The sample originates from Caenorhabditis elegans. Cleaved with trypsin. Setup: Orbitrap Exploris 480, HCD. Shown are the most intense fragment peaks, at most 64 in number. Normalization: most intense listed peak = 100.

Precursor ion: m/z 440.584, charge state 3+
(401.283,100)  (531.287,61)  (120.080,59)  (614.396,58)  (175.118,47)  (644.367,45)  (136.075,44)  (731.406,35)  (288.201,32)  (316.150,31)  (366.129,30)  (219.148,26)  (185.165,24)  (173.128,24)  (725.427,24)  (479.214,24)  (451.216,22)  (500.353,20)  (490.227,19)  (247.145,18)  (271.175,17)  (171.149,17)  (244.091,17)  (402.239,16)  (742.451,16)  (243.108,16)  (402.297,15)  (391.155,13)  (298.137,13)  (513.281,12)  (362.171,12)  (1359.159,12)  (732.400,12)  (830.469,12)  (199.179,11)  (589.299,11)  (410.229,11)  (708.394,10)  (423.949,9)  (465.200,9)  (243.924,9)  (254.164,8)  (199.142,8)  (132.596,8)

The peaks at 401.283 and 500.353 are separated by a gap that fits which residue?
The residue mass of valine (V) is 99.068, which matches the gap of 99.070.

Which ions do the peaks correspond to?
[(175.118, "y(1)"), (288.201, "y(2)"), (401.283, "y(3)"), (500.353, "y(4)"), (614.396, "y(5)"), (742.451, "y(6)"), (316.150, "b(3)"), (479.214, "b(4)"), (271.175, "y(2)-NH3"), (725.427, "y(6)-NH3"), (298.137, "b(3)-H2O"), (173.128, "a(2)"), (451.216, "a(4)"), (243.108, "int. QN"), (366.129, "int. SDY"), (136.075, "imm. Y")]

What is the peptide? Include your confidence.
1. ISDYVQNVILR (prob. 0.99)

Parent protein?
Germline survival defective-1 (gls-1, Q8I4M5), residues 581 to 591.

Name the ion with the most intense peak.
The ion y(3) accounts for m/z 401.283: the last 3 residues (ILR), charge 1+.

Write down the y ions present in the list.
y1, y2, y3, y4, y5 and y6.